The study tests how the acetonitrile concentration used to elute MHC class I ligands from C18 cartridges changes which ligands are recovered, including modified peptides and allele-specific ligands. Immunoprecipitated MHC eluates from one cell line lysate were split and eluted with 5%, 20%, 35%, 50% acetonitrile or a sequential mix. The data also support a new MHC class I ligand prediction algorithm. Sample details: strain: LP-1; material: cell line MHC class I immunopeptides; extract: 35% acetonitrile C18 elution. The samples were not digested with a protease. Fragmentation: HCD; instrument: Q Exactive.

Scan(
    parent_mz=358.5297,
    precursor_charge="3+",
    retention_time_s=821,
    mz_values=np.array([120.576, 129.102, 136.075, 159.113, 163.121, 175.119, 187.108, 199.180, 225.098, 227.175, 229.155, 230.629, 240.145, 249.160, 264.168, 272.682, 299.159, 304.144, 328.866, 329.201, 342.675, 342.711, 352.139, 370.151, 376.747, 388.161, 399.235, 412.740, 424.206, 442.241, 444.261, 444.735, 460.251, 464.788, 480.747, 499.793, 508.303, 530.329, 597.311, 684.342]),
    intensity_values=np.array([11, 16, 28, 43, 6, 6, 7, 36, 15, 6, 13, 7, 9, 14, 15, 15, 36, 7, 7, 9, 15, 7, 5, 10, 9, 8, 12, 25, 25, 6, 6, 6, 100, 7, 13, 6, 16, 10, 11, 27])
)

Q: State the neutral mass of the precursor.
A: 1072.567 Da [(m/z − 1.00728) × 3].

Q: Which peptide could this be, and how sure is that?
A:
  LLYSHPTSR 99%

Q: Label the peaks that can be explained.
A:
m/z 136.075: Imm-Y
m/z 175.119: y1
m/z 199.180: a2
m/z 225.098: internal-SH
m/z 227.175: b2
m/z 230.629: y4 2+
m/z 299.159: y5 2+
m/z 342.675: y6 2+
m/z 370.151: internal-YSH-H2O
m/z 388.161: internal-YSH
m/z 424.206: y7 2+
m/z 442.241: y4-H2O
m/z 460.251: y4
m/z 480.747: y8 2+
m/z 597.311: y5
m/z 684.342: y6